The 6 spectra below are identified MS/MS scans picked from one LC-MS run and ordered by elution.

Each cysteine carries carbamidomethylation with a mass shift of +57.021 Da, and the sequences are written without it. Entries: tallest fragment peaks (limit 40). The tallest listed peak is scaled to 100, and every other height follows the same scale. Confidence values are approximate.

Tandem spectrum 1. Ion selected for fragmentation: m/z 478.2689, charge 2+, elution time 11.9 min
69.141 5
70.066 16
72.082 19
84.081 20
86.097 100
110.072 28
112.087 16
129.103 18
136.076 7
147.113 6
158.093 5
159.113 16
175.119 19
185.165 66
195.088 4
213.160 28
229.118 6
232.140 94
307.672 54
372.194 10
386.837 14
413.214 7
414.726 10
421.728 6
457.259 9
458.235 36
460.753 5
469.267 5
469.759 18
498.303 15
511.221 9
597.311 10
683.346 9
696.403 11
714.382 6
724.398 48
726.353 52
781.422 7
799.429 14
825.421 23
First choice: IVERPEGR
Chance of being right: 98%
Fragment matches: 86.097 -> immonium L/I | 232.140 -> y2 | 185.165 -> a2 | 307.672 -> y5^2 | 726.353 -> y6-NH3 | 724.398 -> b6 | 458.235 -> y4 | 213.160 -> b2 | 825.421 -> y7-NH3 | 175.119 -> y1 | 72.082 -> immonium V | 469.759 -> prec-NH3^2 | 70.066 -> immonium P | 112.087 -> immonium R-NH3 | 498.303 -> b4 | 696.403 -> a6 | 372.194 -> y6^2 | 597.311 -> y5-NH3 | 781.422 -> b7 | 413.214 -> y7-NH3^2 | 421.728 -> y7^2 | 229.118 -> internal VE | 158.093 -> y1-NH3 | 469.267 -> prec-H2O^2

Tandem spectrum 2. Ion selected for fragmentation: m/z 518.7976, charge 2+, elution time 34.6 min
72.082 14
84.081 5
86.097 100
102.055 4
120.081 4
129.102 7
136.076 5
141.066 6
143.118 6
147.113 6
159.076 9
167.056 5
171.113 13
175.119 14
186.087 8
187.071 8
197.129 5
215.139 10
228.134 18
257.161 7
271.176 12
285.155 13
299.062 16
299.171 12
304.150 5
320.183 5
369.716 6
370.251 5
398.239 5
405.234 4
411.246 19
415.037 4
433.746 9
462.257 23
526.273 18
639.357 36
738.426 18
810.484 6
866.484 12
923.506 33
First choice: IGGAVIDHVR
Chance of being right: 99%
Fragment matches: 86.097 -> immonium L/I | 639.357 -> y5 | 923.506 -> y9 | 462.257 -> y9^2 | 411.246 -> y3 | 738.426 -> y6 | 526.273 -> y4 | 228.134 -> b3 | 72.082 -> immonium V | 175.119 -> y1 | 171.113 -> b2 | 285.155 -> internal GGAV | 866.484 -> y8 | 271.176 -> a4 | 299.171 -> b4 | 433.746 -> y8^2 | 186.087 -> internal GGA | 257.161 -> y2-NH3 | 369.716 -> y6^2 | 143.118 -> a2 | 320.183 -> y5^2 | 398.239 -> b5 | 405.234 -> y7^2

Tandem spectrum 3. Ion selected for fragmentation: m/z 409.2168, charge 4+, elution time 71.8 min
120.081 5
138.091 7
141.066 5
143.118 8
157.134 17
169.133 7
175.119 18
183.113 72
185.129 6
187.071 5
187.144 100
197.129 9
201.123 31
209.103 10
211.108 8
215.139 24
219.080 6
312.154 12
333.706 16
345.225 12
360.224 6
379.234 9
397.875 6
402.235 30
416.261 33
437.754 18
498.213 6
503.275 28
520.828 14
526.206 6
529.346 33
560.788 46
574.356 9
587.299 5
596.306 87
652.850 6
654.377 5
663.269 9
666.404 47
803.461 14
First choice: EVTLADMAHHIAAVR
Chance of being right: 99%
Fragment matches: 187.144 -> internal TL-CO | 596.306 -> y11^2 | 666.404 -> y6 | 560.788 -> y10^2 | 529.346 -> y5 | 416.261 -> y4 | 201.123 -> a2 | 402.235 -> y7^2 | 503.275 -> y9^2 | 215.139 -> internal TL | 175.119 -> y1 | 437.754 -> y8^2 | 157.134 -> internal LA-CO | 333.706 -> y6^2 | 803.461 -> y7 | 345.225 -> y3 | 312.154 -> b3-H2O | 209.103 -> internal AH | 197.129 -> internal TL-H2O | 211.108 -> b2-H2O | 397.875 -> y11^3 | 185.129 -> internal LA | 652.850 -> y12^2 | 587.299 -> y11-H2O^2 | 187.071 -> internal AD

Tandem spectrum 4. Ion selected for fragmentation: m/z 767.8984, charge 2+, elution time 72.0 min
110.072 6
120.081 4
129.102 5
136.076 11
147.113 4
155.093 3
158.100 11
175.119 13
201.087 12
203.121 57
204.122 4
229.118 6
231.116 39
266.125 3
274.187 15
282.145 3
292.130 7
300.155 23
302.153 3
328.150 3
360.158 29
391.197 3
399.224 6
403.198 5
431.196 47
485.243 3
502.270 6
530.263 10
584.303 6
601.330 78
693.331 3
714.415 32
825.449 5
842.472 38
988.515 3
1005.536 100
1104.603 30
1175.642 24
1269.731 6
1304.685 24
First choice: MVEAVYQIPTEVR
Chance of being right: 99%
Fragment matches: 1005.536 -> y8 | 601.330 -> y5 | 203.121 -> a2 | 431.196 -> b4 | 231.116 -> b2 | 842.472 -> y7 | 714.415 -> y6 | 1104.603 -> y9 | 360.158 -> b3 | 1175.642 -> y10 | 1304.685 -> y11 | 300.155 -> internal VEA | 274.187 -> y2 | 175.119 -> y1 | 201.087 -> internal EA | 136.076 -> immonium Y | 530.263 -> b5 | 292.130 -> internal YQ | 584.303 -> y5-NH3 | 399.224 -> internal VEAV | 229.118 -> internal VE | 502.270 -> a5 | 403.198 -> a4 | 825.449 -> y7-NH3 | 693.331 -> b6 | 391.197 -> internal VYQ | 988.515 -> y8-NH3 | 282.145 -> internal VEA-H2O | 328.150 -> internal PTE

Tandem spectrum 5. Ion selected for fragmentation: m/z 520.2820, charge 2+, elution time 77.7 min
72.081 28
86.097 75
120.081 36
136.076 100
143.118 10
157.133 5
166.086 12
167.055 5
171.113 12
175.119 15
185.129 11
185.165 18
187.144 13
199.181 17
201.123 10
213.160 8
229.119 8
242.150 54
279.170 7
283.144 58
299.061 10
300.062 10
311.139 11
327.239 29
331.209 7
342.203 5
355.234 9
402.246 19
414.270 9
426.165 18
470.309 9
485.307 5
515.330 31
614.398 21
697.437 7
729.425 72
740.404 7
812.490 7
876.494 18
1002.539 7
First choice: YFDVLAGVR
Chance of being right: 99%
Fragment matches: 136.076 -> immonium Y | 86.097 -> immonium L/I | 729.425 -> y7 | 283.144 -> a2 | 242.150 -> internal LAG | 120.081 -> immonium F | 515.330 -> y5 | 72.081 -> immonium V | 614.398 -> y6 | 402.246 -> y4 | 185.165 -> internal VL-CO | 426.165 -> b3 | 876.494 -> y8 | 175.119 -> y1 | 185.129 -> internal LA | 311.139 -> b2 | 213.160 -> internal VL | 331.209 -> y3 | 157.133 -> internal LA-CO
Apparently also in the isolation window: LIDLVAPIGK (2+), giving 342.203 -> b3 | 414.270 -> y4 | 485.307 -> y5 | 812.490 -> y8

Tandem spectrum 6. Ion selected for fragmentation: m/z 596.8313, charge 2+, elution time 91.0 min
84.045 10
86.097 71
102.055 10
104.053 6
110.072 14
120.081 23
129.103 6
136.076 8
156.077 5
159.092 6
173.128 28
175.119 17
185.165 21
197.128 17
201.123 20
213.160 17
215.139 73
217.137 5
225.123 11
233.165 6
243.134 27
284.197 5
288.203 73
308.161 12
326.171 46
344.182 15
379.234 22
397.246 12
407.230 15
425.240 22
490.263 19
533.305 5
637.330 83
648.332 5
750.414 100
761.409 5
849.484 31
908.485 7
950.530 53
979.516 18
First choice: ELTVLFSDLR
Chance of being right: 99%
Fragment matches: 750.414 -> y6 | 637.330 -> y5 | 215.139 -> a2 | 288.203 -> y2 | 86.097 -> immonium L/I | 950.530 -> y8 | 326.171 -> b3-H2O | 849.484 -> y7 | 173.128 -> internal TV-CO | 243.134 -> b2 | 120.081 -> immonium F | 185.165 -> internal VL-CO | 201.123 -> internal TV | 490.263 -> y4 | 175.119 -> y1 | 213.160 -> internal VL | 344.182 -> b3 | 225.123 -> b2-H2O | 84.045 -> immonium E-H2O | 102.055 -> a1

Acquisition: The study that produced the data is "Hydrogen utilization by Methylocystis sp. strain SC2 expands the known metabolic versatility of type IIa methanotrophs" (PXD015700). The sample derives from Methylocystis hydrogenophila. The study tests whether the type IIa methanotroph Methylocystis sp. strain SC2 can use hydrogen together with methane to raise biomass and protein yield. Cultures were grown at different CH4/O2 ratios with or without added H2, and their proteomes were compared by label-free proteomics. Conditions of this sample: strain: SC2; material: cells. The protein sample was treated with trypsin for digestion. The experiment used Q Exactive as its mass spectrometer.